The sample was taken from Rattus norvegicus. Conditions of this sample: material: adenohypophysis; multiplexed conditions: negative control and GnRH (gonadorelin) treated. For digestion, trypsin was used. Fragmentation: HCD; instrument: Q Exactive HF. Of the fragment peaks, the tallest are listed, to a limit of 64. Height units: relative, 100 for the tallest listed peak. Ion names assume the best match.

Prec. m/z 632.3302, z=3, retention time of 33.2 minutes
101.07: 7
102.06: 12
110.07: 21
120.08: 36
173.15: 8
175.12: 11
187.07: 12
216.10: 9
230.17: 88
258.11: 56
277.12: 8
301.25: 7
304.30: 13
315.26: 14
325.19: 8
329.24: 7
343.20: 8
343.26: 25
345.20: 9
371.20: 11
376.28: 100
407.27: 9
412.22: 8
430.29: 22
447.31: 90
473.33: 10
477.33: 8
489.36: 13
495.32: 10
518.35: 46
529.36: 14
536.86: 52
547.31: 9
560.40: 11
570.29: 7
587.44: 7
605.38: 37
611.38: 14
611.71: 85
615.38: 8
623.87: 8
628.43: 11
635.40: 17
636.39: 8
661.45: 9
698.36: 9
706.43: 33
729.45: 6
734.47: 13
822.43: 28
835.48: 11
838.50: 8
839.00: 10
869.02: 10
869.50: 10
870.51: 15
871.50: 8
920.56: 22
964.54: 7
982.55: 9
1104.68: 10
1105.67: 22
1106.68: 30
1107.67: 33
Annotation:
* 101.07 = Q immonium
* 102.06 = E immonium
* 120.08 = F immonium
* 187.07 = b2
* 216.10 = GAS internal
* 230.17 = whole tag
* 258.11 = b3
* 345.20 = y5-NH3^2+
* 371.20 = b4
* 376.28 = y1
* 430.29 = y2-NH3
* 447.31 = y2
* 518.35 = y3
* 570.29 = b6
* 605.38 = y4
* 698.36 = b8
* 706.43 = y5
* 835.48 = y6
* 964.54 = y7-H2O
* 982.55 = y7
Best hit: ADALQAGASQFETSAAK[+229.1629] (99%)
Modified residues: a TMT 6/10/11-plex tag on K17; Intensity explained: 48%; Bond coverage: 12 of 16; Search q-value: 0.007; Observed mass: 1893.969 Da